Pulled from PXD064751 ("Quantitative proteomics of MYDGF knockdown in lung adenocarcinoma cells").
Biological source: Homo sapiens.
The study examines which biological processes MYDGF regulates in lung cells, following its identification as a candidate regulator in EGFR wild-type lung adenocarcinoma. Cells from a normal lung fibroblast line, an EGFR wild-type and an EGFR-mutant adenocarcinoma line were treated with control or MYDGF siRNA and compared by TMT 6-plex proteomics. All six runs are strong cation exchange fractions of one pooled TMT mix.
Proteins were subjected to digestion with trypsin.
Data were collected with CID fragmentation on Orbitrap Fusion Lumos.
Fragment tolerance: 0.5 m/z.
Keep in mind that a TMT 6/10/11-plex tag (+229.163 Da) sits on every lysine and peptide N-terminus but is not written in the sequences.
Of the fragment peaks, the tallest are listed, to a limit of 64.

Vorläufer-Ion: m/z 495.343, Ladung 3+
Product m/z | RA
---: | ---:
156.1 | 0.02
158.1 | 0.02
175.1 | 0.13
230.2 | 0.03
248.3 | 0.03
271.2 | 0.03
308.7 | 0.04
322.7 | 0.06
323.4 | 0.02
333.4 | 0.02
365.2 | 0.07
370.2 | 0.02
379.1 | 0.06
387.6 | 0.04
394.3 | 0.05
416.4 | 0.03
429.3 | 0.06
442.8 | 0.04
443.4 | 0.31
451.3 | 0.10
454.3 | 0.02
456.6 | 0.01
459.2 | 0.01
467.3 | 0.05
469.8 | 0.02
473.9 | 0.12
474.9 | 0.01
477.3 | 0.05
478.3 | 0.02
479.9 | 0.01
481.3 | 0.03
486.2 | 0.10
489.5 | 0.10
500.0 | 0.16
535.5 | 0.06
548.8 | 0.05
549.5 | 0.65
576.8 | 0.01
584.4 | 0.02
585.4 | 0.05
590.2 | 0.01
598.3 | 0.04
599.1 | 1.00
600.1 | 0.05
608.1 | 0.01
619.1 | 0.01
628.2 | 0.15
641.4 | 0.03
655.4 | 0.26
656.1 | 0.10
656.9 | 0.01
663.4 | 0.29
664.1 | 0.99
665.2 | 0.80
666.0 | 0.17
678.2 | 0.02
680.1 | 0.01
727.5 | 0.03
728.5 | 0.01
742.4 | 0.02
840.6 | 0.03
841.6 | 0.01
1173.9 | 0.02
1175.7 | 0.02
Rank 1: GKLQLVVLR (99%)
Formula: C63[13C]8H128N16[15N]2O15 | Protein's organism: Homo sapiens
Fragment annotation: b6^2 (549.5), b4^2 (443.4), b8^2 (655.4), b5^2 (500.0), y1 (175.1), y4 (486.2), parent-18^3 (489.5), b3^2 (379.1), b2^2 (322.7), y6 (727.5), y7 (840.6), y2-17 (271.2), y7 iso1 (841.6), y6 iso1 (728.5)